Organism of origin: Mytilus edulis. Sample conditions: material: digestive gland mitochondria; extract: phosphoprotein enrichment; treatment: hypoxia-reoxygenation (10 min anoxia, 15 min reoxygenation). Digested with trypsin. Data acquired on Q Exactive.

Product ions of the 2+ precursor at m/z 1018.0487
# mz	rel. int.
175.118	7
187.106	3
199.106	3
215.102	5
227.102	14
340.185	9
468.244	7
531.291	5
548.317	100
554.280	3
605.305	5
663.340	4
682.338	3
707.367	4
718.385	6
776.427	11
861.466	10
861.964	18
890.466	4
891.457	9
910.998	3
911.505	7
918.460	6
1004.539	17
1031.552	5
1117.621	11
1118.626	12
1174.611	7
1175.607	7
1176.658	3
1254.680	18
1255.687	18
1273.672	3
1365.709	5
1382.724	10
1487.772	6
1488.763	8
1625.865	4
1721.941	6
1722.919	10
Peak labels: 175.118 is y1+; 548.317 is y4+; 663.340 is y5+; 776.427 is y6+; 891.457 is y7+; 1004.539 is y8+; 1117.621 is y9+; 1254.680 is y10+; 1382.724 is y11+; 861.466 is y14++; 910.998 is y15++; 215.102 is b2+; 918.460 is b8+; 1031.552 is b9+; 1487.772 is b13+; 531.291 is y4-NH3+; 1365.709 is y11-NH3+; 187.106 is a2+; 890.466 is a8+; 199.106 is int(PE-CO); 227.102 is int(PE); 340.185 is int(PEI); 468.244 is int(PEIQ); 605.305 is int(PEIQH); 718.385 is int(PEIQHL); 861.964 is y14++ 13C; 1118.626 is y9+ 13C; 1255.687 is y10+ 13C; 1488.763 is b13+ 13C
Best hit: VDVPEIQHLLDLDPYLR 0.99
Theoretical neutral mass: 2034.0786 Da
Matched intensity: 85%
Cleavages seen: 11 of 16
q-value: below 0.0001
Protein: 1,4-alpha-glucan branching enzyme (MEDL_23370, A0A8S3RKR2)
Position in protein: 8-24
Neutral mass: 2034.083 Da